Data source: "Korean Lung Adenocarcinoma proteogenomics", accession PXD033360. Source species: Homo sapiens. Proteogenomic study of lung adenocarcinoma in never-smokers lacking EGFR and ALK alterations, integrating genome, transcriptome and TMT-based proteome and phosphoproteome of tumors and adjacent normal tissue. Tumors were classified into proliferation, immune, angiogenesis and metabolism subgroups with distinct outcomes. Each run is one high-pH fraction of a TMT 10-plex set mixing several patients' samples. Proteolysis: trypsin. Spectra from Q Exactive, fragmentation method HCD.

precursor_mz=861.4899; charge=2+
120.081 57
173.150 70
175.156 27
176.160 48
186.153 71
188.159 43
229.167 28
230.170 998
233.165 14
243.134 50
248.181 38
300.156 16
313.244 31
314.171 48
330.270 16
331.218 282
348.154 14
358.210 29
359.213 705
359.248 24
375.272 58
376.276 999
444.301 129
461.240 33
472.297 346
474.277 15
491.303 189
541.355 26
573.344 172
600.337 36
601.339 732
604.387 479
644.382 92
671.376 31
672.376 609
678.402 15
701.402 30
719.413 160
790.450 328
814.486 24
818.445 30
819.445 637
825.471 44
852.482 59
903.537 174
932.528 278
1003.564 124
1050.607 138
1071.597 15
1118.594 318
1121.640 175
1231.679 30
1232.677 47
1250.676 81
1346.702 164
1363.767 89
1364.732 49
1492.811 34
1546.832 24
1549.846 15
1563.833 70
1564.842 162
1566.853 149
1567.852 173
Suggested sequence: (+229.16)-ELEAFIADLDK(+229.16)
Probability correct: 0.99
Calculated mass: 1720.9653 Da
Cleavages seen: 10 of 10
Source protein: Regulator of cell cycle RGCC (RGCC, Q9H4X1)
Protein positions: 122-132
Measured neutral mass: 1720.965 Da
Stretches of unproven order: none
Fragment ions:
120.081: imm. F
230.170: intact tag
243.134: internal LE
300.156: internal IAD
314.171: internal LEA
331.218: a1
348.154: internal EAF
359.213: b1
359.248: y1-NH3
376.276: y1
444.301: a2
461.240: internal LEAF
472.297: b2
474.277: y2-NH3
491.303: y2
573.344: a3
601.339: b3
604.387: y3
644.382: a4
672.376: b4
701.402: y4-H2O
719.413: y4
790.450: y5
819.445: b5
852.482: precursor-H2O++
903.537: y6
932.528: b6
1003.564: b7
1050.607: y7
1118.594: b8
1121.640: y8
1231.679: b9
1232.677: y9-H2O
1250.676: y9
1346.702: b10
1363.767: y10